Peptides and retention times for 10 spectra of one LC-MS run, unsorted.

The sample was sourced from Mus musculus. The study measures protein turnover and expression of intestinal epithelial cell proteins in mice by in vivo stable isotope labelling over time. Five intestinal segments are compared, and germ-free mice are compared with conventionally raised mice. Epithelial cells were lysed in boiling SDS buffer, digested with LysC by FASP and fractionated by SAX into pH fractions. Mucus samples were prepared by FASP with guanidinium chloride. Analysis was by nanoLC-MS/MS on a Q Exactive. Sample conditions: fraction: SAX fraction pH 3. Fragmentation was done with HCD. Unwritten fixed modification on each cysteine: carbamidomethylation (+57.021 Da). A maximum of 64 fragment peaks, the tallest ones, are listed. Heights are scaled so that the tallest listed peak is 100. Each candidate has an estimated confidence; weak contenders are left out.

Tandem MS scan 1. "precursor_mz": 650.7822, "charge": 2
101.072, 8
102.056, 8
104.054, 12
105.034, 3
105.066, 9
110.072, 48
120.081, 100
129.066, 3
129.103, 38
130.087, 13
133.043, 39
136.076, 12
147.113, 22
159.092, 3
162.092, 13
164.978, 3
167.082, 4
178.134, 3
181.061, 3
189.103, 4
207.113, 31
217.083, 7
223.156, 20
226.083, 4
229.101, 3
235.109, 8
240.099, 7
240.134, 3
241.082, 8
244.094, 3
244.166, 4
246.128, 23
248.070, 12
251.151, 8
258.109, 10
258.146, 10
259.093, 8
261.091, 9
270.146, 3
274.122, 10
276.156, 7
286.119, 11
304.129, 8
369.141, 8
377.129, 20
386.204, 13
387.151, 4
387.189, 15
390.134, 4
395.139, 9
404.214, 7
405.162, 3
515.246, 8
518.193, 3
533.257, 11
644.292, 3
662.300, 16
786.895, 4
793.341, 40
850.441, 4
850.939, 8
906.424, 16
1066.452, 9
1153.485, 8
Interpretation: FSCLMEEQEK - 99%
What each peak is:
101.072: imm(Q)
102.056: imm(E)
104.054: imm(M)
120.081: imm(F)
129.103: y1-H2O
130.087: y1-NH3
133.043: imm(C(cam))
147.113: y1
207.113: a2
235.109: b2
240.099: int EQ-H2O
241.082: int EE-H2O
246.128: int CL-CO
248.070: int SC
258.109: int EQ
258.146: y2-H2O
259.093: int EE
261.091: int ME
274.122: int CL
276.156: y2
369.141: int EEQ-H2O
377.129: b3-H2O
386.204: y3-H2O
387.151: int EEQ
387.189: y3-NH3
390.134: int MEE
395.139: b3
404.214: y3
405.162: int CLM
515.246: y4-H2O
518.193: int MEEQ
533.257: y4
644.292: y5-H2O
662.300: y5
793.341: y6
906.424: y7
1066.452: y8
1153.485: y9
Retention time: 27.1 min

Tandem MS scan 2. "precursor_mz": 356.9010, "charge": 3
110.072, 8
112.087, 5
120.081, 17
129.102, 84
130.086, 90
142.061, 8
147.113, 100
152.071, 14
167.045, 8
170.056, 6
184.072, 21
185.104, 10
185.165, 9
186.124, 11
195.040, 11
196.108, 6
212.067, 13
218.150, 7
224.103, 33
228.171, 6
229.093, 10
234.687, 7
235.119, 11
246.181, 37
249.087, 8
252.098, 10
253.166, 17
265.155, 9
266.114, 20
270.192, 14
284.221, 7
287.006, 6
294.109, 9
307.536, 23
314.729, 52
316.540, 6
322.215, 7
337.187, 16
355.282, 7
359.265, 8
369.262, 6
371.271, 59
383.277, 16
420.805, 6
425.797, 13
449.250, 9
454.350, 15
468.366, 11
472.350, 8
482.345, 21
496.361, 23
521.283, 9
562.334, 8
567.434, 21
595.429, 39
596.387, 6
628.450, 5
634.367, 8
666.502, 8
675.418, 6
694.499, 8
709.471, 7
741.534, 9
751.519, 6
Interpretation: NNVIRLLVK - 99%
What each peak is:
112.087: imm(R-NH3)
129.102: y1-H2O
130.086: y1-NH3
147.113: y1
212.067: b2-NH3
228.171: y2-H2O
229.093: b2
246.181: y2
314.729: y5++
359.265: y3
369.262: int VIR
371.271: y6++
383.277: int IRL
420.805: y7++
472.350: y4
482.345: int VIRL
496.361: int IRLL
628.450: y5
741.534: y6
Retention time: 42.0 min

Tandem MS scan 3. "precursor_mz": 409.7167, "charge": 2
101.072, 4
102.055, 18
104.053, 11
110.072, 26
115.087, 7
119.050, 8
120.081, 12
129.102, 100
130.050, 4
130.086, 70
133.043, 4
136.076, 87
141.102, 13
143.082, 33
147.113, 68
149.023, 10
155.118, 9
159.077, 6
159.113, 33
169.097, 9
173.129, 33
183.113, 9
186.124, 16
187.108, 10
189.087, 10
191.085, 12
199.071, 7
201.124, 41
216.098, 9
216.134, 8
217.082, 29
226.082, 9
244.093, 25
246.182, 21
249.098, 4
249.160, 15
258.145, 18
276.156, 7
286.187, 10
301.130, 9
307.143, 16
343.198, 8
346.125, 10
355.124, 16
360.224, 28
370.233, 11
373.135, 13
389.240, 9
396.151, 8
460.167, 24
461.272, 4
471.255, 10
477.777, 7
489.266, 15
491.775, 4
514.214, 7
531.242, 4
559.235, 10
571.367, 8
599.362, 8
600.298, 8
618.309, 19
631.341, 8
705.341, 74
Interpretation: LSEENVK - 99%
What each peak is:
102.055: imm(E)
129.102: y1-H2O
130.086: y1-NH3
147.113: y1
173.129: a2
183.113: b2-H2O
201.124: b2
246.182: y2
343.198: y3-NH3
346.125: int SEE
355.124: int EEN-H2O
360.224: y3
373.135: int EEN
460.167: int SEEN
471.255: y4-H2O
489.266: y4
600.298: y5-H2O
618.309: y5
705.341: y6
Retention time: 7.1 min

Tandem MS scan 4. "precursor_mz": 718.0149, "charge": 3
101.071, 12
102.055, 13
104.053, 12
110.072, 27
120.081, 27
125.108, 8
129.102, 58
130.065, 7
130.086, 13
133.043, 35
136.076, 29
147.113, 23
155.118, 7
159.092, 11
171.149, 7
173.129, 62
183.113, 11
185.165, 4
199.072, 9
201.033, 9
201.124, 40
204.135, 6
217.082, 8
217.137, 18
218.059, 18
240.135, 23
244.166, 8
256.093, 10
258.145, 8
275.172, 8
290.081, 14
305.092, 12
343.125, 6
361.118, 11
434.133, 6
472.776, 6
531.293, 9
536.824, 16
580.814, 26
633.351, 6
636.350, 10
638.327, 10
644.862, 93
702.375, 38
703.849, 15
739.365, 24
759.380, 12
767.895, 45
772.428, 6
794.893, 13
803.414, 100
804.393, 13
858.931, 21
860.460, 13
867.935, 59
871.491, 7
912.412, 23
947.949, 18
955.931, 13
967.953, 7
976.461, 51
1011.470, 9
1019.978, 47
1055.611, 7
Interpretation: LSGCEAMDSEALVRCLRGK - 99%
What each peak is:
102.055: imm(E)
104.053: imm(M)
129.102: y1-H2O
130.086: y1-NH3
133.043: imm(C(cam))
147.113: y1
173.129: a2
183.113: b2-H2O
199.072: int SE-H2O
201.124: b2
204.135: y2
217.082: int SE
218.059: int GC
240.135: b3-H2O
258.145: b3
290.081: int CE
305.092: int SGC
361.118: int CEA
434.133: int SGCE
536.824: y9++
633.351: y5
636.350: y11-NH3++
644.862: y11++
702.375: y12++
759.380: y13-NH3++
767.895: y13++
772.428: y6-NH3
794.893: y14-NH3++
803.414: y14++
858.931: y15-H2O++
867.935: y15++
871.491: y7-NH3
947.949: y16++
967.953: y17-NH3++
976.461: y17++
1011.470: y18-NH3++
1019.978: y18++
1055.611: y9-NH3
Retention time: 58.0 min

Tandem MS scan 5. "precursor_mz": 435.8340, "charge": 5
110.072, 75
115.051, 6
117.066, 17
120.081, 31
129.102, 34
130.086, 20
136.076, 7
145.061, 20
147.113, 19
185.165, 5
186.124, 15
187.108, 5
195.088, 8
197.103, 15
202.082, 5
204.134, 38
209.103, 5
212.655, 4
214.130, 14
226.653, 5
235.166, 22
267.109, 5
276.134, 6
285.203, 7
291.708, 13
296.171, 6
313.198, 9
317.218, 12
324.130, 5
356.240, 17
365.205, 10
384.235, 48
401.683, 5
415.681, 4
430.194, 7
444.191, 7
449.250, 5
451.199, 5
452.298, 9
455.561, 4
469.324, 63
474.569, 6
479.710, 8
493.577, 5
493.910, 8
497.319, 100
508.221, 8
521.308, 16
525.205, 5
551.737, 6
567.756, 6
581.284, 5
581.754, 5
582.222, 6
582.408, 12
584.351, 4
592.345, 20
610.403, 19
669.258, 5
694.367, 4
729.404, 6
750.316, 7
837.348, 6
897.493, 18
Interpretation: GRVALLSGGGSGHEPAHAGFIGK - 99%
What each peak is:
110.072: imm(H)
115.051: int GG
117.066: int SG-CO
120.081: imm(F)
129.102: y1-H2O
130.086: y1-NH3
145.061: int SG
147.113: y1
186.124: y2-H2O
187.108: y2-NH3
195.088: int GH
197.103: b2-NH3
202.082: int SGG
204.134: y2
209.103: int AH
214.130: b2
267.109: int HE
276.134: int AGF
285.203: a3
296.171: b3-NH3
313.198: b3
317.218: y3
324.130: int GHE
356.240: a4
365.205: y7++
384.235: b4
449.250: y9++
455.561: y14+++
469.324: a5
474.569: y15+++
493.577: y16+++
493.910: y16+++ isotope
497.319: b5
521.308: y5
581.284: int PAHAGF
582.408: a6
592.345: y6
610.403: b6
729.404: y7
897.493: y9
Retention time: 34.1 min

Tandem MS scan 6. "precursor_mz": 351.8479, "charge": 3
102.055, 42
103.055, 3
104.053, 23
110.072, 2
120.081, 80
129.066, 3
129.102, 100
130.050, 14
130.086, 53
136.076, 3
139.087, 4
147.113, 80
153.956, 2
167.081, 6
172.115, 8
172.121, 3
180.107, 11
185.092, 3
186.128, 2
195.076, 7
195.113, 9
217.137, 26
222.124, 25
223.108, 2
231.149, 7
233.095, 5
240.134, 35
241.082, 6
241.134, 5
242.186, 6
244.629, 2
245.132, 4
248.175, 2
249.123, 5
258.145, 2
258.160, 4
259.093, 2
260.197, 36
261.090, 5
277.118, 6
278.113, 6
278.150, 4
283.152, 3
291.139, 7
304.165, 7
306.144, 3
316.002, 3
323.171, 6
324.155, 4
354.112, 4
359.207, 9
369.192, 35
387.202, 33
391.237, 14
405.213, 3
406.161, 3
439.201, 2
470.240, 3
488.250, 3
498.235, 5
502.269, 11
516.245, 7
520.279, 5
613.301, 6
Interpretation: EKFEEMIK - 99%
What each peak is:
102.055: a1
104.053: imm(M)
120.081: imm(F)
129.102: y1-H2O
130.086: y1-NH3
147.113: y1
217.137: int MI-CO
233.095: int EM-CO
240.134: b2-H2O
241.082: int EE-H2O
242.186: y2-H2O
245.132: int MI
249.123: int FE-CO
258.145: b2
259.093: int EE
260.197: y2
261.090: int EM
277.118: int FE
387.202: b3-H2O
391.237: y3
405.213: b3
406.161: int FEE
502.269: y4-H2O
516.245: b4-H2O
520.279: y4
Retention time: 24.8 min

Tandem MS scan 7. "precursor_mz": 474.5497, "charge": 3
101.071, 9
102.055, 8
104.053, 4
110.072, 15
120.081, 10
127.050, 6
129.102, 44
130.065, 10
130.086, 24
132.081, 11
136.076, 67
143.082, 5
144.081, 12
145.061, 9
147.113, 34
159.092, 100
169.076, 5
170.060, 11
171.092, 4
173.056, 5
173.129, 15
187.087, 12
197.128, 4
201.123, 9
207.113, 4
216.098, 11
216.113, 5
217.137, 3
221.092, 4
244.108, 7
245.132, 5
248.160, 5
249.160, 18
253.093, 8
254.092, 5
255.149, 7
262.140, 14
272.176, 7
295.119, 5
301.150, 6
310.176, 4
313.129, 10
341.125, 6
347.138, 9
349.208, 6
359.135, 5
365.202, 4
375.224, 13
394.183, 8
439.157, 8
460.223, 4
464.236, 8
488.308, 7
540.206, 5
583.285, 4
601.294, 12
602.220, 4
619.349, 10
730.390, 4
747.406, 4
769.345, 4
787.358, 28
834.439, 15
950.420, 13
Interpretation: DGWLYGEHDTTK - 99%
What each peak is:
102.055: imm(E)
110.072: imm(H)
129.102: y1-H2O
130.086: y1-NH3
136.076: imm(Y)
145.061: a2
147.113: y1
159.092: imm(W)
173.056: b2
216.113: int GW-CO
221.092: int YG
244.108: int GW
248.160: y2
253.093: int HD
301.150: y5++
341.125: b3-H2O
349.208: y3
359.135: b3
394.183: y7++
439.157: int GEHD
464.236: y4
583.285: y5-H2O
601.294: y5
769.345: y7-H2O
787.358: y7
950.420: y8
Probable second peptide in the scan: LSQMILDK [z=2] - b2 201.123, y2 262.140, y3 375.224, b4 460.223, y4 488.308, y5 619.349, y6 747.406, y7 834.439
Retention time: 28.1 min

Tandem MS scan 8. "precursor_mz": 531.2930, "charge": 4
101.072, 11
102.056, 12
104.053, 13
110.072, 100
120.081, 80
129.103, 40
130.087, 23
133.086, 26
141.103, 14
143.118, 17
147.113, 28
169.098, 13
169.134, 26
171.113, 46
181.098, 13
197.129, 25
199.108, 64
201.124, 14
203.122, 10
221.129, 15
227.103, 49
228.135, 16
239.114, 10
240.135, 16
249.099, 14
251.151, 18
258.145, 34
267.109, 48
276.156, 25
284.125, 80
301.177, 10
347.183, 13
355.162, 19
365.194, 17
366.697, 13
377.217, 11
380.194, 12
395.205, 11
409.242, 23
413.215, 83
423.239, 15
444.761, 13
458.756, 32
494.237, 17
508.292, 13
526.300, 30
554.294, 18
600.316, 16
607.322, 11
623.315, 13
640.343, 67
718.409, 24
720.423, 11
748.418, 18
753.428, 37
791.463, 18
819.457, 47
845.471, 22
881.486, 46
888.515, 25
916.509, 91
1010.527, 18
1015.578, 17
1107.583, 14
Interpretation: VPTFVRMLAPEGALNIHEK - 99%
What each peak is:
102.056: imm(E)
104.053: imm(M)
110.072: imm(H)
120.081: imm(F)
129.103: y1-H2O
130.087: y1-NH3
141.103: int AP-CO
147.113: y1
169.098: int AP
169.134: a2
171.113: int PT-CO
181.098: int PT-H2O
197.129: b2
199.108: int PT
227.103: int PE
228.135: int LN
239.114: int HE-CO
249.099: int HE-H2O
251.151: int IH
258.145: y2-H2O
267.109: int HE
276.156: y2
284.125: int PEG
355.162: int APEG
365.194: int NIH
377.217: y6++
380.194: int IHE
395.205: y3-H2O
413.215: y3
494.237: int NIHE
508.292: b9++
526.300: y4
554.294: y10++
623.315: y5-NH3
640.343: y5
753.428: y6
881.486: y8
1010.527: y9
1015.578: b9
1107.583: y10
Retention time: 77.5 min

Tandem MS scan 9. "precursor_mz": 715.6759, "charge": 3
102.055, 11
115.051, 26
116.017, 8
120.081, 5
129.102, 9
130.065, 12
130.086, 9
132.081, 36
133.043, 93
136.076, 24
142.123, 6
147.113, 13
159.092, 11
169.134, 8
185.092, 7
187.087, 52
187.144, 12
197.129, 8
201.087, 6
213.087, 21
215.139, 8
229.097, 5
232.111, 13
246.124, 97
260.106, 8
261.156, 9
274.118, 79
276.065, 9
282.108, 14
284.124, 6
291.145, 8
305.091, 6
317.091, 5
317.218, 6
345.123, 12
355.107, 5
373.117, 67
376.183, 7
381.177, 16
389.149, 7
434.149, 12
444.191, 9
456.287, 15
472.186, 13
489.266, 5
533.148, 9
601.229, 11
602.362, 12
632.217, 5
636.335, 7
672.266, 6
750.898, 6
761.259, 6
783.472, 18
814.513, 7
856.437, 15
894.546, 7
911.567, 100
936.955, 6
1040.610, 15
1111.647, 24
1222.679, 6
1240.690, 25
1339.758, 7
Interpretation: SWCPDCVEAEPVIREGLK - 99%
What each peak is:
102.055: imm(E)
129.102: y1-H2O
130.086: y1-NH3
133.043: imm(C(cam))
147.113: y1
159.092: imm(W)
169.134: int PV-CO
185.092: int PD-CO
197.129: int PV
201.087: int EA
213.087: int PD
232.111: int CV-CO
246.124: a2
260.106: int CV
274.118: b2
276.065: int DC
317.218: y3
373.117: int CPD
389.149: int CVE
434.149: b3
456.287: y8++
472.186: int PDCV
533.148: int CPDC
601.229: int PDCVE
602.362: y5
672.266: int PDCVEA
814.513: y7
856.437: y15++
894.546: y8-NH3
911.567: y8
1040.610: y9
1111.647: y10
1222.679: y11-H2O
1240.690: y11
1339.758: y12
Probable second peptide in the scan: LTYSTEVFLDGGK [z=2] - b2 215.139, y3 261.156, y4 376.183, y5 489.266, y6 636.335
Retention time: 64.0 min

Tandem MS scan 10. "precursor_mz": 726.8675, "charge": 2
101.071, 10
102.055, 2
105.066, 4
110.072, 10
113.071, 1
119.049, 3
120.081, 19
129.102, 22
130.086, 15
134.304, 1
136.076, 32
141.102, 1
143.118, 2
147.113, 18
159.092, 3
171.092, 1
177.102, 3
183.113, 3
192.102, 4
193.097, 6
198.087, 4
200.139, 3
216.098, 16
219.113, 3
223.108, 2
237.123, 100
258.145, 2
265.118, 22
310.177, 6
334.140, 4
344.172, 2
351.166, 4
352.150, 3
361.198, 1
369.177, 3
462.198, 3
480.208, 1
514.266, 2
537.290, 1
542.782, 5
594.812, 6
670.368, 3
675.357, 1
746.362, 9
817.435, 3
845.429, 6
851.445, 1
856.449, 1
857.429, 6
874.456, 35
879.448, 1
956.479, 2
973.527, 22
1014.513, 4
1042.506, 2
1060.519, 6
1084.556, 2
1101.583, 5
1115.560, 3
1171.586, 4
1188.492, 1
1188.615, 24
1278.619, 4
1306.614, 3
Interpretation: TYSQVGFRGFYK - 99%
What each peak is:
101.071: imm(Q)
120.081: imm(F)
129.102: y1-H2O
130.086: y1-NH3
136.076: imm(Y)
147.113: y1
198.087: int SQ-H2O
216.098: int SQ
237.123: a2
265.118: b2
310.177: y2
334.140: b3-H2O
352.150: b3
361.198: int GFR
462.198: b4-H2O
480.208: b4
514.266: y4
542.782: y9-NH3++
594.812: y10++
670.368: y5
817.435: y6
857.429: y7-NH3
874.456: y7
973.527: y8
1084.556: y9-NH3
1101.583: y9
1171.586: y10-NH3
1188.615: y10
1278.619: a11
1306.614: b11
Retention time: 42.7 min